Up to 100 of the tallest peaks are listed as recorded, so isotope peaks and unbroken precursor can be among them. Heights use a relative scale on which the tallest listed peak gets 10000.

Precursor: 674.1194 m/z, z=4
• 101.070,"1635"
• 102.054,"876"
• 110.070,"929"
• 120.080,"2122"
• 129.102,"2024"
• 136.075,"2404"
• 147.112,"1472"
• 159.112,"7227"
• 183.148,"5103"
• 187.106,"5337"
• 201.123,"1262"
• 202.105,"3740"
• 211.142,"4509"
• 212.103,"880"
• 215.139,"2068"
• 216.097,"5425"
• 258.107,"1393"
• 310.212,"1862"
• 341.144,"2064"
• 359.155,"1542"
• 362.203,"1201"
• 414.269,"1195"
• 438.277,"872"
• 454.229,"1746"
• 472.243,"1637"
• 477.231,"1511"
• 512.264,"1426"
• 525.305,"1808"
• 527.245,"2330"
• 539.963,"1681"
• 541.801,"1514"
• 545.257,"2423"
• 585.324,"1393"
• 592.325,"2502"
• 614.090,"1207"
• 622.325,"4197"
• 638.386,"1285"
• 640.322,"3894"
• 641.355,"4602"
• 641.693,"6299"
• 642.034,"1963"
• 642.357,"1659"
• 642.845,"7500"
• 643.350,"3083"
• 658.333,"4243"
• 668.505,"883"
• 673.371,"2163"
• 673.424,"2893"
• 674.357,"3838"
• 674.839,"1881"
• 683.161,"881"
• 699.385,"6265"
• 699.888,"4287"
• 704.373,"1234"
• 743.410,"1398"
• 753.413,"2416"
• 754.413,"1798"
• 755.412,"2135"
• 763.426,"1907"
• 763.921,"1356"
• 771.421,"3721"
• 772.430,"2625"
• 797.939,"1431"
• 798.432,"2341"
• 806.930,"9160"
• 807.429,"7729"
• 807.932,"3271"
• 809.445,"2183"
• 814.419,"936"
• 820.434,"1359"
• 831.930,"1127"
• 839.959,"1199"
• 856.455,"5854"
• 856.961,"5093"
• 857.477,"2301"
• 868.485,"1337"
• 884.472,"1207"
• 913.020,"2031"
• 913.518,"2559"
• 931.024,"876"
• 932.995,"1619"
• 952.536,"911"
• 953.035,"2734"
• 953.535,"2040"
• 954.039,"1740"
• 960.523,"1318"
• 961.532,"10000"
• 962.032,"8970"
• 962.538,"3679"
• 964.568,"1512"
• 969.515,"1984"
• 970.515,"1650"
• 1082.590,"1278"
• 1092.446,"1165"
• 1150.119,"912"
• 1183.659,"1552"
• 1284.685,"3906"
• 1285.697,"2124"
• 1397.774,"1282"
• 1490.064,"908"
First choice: SVEQTLLPLVSQITTLINHKDNTK picked at isotope +1 [0.90]
Modifications: none; Formula: C118H202N32O39; Theoretical neutral mass: 2691.4807 Da; Order taken from the database: S1-V2, E3-T5, I17-K20, N22-T23
Marked peaks:
147.11	y1
362.20	y3
477.23	y4
969.52	y8
1082.59	y9
541.80	y9++
1183.66	y10
592.33	y10++
1284.69	y11
642.85	y11++
1397.77	y12
699.39	y12++
763.43	y13++
806.93	y14++
856.46	y15++
913.02	y16++
961.53	y17++
641.36	y17+++
187.11	b2
545.26	b5
658.33	b6
771.42	b7
868.49	b8
129.10	y1-H2O
797.94	y14-H2O++
798.43	y14-NH3++
952.54	y17-H2O++
953.04	y17-NH3++
527.25	b5-H2O
640.32	b6-H2O
753.41	b7-H2O
159.11	a2
183.15	int LP-CO
211.14	int LP
215.14	int TL
216.10	int SQ
258.11	int EQ
310.21	int PLV
341.14	int EQT-H2O
359.16	int EQT
525.31	int PLVSQ
638.39	int PLVSQI
101.07	immonium Q
102.05	immonium E
110.07	immonium H
641.69	y17+++ iso1
643.35	y11++ iso1
699.89	y12++ iso1
754.41	b7-H2O iso1
763.92	y13++ iso1
772.43	b7 iso1
807.43	y14++ iso1
807.93	y14++ iso2
856.96	y15++ iso1
913.52	y16++ iso1
953.54	y17-NH3++ iso1
954.04	y17-NH3++ iso2
962.03	y17++ iso1
962.54	y17++ iso2
970.52	y8 iso1
1285.70	y11 iso1

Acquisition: The origin of the sample is Homo sapiens. The proteins underwent trypsin digestion. Precursors were fragmented using HCD.